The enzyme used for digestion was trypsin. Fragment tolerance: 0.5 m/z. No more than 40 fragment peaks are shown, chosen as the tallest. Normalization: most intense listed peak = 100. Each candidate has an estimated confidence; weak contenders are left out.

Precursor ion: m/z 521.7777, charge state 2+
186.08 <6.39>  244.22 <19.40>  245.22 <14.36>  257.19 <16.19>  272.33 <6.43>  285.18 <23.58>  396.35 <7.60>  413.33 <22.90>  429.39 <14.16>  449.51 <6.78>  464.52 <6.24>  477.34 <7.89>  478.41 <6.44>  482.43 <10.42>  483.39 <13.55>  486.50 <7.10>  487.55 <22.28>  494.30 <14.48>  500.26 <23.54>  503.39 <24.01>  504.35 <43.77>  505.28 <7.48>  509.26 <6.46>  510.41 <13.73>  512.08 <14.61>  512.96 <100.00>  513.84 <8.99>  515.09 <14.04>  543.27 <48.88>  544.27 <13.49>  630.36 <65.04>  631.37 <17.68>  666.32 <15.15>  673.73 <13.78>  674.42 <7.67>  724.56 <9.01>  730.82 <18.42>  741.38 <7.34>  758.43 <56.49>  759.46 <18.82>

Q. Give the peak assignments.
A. 186.08 (b3), 257.19 (a4), 272.33 (y5++), 285.18 (b4), 396.35 (b5-NH3), 413.33 (b5), 429.39 (y8++), 500.26 (b6), 512.96 (parent-H2O++), 543.27 (y5), 544.27 (y5 13C), 630.36 (y6), 631.37 (y6 13C), 741.38 (y7-NH3), 758.43 (y7), 759.46 (y7 13C)

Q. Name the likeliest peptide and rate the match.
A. GGAVQSPPTTK (prob. 99%)

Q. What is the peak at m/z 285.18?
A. Ion: b4. m/z: 285.18. Corresponds to the first 4 residues (GGAV), charge 1+.

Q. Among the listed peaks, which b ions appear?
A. b3, b4, b5 and b6.

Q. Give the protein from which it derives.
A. Armadillo repeat-containing domain-containing protein (A0A8W8LKC9), residues 252 to 262; it is shared, with other genes numbering 1.

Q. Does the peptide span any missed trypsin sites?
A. There are none.